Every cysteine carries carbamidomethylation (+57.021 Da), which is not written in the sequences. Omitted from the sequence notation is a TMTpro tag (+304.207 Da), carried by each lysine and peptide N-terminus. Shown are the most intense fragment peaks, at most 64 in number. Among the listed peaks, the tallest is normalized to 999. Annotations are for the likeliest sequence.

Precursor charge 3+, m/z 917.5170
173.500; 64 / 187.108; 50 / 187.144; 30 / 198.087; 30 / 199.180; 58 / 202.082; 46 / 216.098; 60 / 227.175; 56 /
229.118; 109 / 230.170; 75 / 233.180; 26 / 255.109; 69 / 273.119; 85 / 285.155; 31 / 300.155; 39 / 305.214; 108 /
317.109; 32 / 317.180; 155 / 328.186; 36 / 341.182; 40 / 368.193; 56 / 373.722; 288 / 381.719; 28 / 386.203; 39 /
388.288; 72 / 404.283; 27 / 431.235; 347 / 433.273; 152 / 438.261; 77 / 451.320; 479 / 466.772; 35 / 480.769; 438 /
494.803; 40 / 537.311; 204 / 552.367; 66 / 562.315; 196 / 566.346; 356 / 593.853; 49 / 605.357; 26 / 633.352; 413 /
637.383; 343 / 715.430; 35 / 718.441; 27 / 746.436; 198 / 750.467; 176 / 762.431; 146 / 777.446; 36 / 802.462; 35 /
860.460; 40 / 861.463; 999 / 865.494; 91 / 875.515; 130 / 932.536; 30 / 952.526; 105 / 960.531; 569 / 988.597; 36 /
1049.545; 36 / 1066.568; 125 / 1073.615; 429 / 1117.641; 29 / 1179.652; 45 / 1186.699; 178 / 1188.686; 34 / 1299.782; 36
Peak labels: y_1 (451.32) | y_2 (566.35) | y_3 (637.38) | y_4 (750.47) | y_5 (865.49) | y_6 (952.53) | y_7 (1066.57) | y_8 (1179.65) | b_1 (433.27) | b_2 (562.32) | b_3 (633.35) | b_4 (746.44) | b_5 (861.46) | b_6 (960.53) | b_7 (1073.62) | b_8 (1186.70) | b_9 (1299.78) | y_7-NH3 (1049.55) | a_3 (605.36) | a_4 (718.44) | a_6 (932.54) | int(NT-H2O) (198.09) | int(LL-CO) (199.18) | int(NS) (202.08) | int(NT) (216.10) | int(LL) (227.18) | int(ID) (229.12) | int(GNT-H2O) (255.11) | int(GNT) (273.12) | int(LGN) (285.16) | int(AID) (300.16) | int(NSD) (317.11) | int(IDV) (328.19) | int(LGNT) (386.20) | tag ion (305.21)
Match: QEAIDVLLLGNTLNSDLADK (secure, 99%)
PTMs: only the fixed ones
Molecular formula: C108[13C]14H206N26[15N]4O40
Explained intensity: 68%
Cleavages seen: 17 of 19
From protein: Synaptojanin-1 (Synj1, Q62910)
Protein positions: 473-492
Organism: Rattus norvegicus
Precursor neutral mass: 2749.529 Da
Probable co-eluting peptide: VTEQLIEAISNGDFESYTK/3 at m/z 918.15, with y_2 (552.37) | y_3 (715.43) | b_4 (762.43) | y_4 (802.46) | b_5 (875.52) | b_6 (988.60) | b_7 (1117.64)

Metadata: The origin of the sample is Rattus norvegicus. Conditions of this sample: material: whole brain. Peptides were generated by digestion with trypsin. Spectra were acquired by HCD fragmentation; the instrument was Orbitrap Fusion.